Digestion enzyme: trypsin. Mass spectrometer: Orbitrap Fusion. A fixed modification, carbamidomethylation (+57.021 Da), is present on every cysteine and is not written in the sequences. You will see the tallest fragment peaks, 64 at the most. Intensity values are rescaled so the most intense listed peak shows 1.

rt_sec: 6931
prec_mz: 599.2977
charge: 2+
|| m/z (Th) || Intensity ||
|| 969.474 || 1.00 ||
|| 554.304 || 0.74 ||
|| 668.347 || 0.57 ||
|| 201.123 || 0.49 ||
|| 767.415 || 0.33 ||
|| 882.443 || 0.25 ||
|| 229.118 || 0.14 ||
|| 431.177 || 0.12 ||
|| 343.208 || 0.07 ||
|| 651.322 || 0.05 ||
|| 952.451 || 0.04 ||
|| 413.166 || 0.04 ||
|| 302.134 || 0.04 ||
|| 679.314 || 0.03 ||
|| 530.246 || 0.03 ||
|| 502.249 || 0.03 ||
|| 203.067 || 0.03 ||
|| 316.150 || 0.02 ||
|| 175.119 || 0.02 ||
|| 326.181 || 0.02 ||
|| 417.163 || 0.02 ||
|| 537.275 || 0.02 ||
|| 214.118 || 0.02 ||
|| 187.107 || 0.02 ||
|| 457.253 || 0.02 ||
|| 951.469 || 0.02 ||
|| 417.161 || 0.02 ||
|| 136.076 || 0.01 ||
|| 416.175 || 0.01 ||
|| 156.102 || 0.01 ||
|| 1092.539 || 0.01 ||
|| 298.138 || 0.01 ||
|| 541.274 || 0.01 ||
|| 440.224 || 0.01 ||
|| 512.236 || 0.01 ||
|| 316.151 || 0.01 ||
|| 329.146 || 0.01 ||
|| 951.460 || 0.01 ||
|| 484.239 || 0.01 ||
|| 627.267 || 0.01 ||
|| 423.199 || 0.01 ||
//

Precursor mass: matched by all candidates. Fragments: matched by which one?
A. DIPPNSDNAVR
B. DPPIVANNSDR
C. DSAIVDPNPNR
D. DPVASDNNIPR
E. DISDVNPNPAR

Option E. The counts of b and y ions that match are 4 for A, 1 for B, 2 for C, 1 for D and 12 for E.

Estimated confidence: confident
Fragment matches:
y1: 175.119
a2: 201.123
int(SD): 203.067
int(VN): 214.118
b2: 229.118
b3-H2O: 298.138
int(SDV): 302.134
b3: 316.150
y3-NH3: 326.181
int(DVN): 329.146
y3: 343.208
b4-H2O: 413.166
int(SDVN): 416.175
int(NPNP): 423.199
b4: 431.177
y4-NH3: 440.224
y4: 457.253
a5: 502.249
b5-H2O: 512.236
b5: 530.246
y5-NH3: 537.275
y5: 554.304
b6-NH3: 627.267
y6-NH3: 651.322
y6: 668.347
y7: 767.415
y8: 882.443
y9-H2O: 951.460
y9: 969.474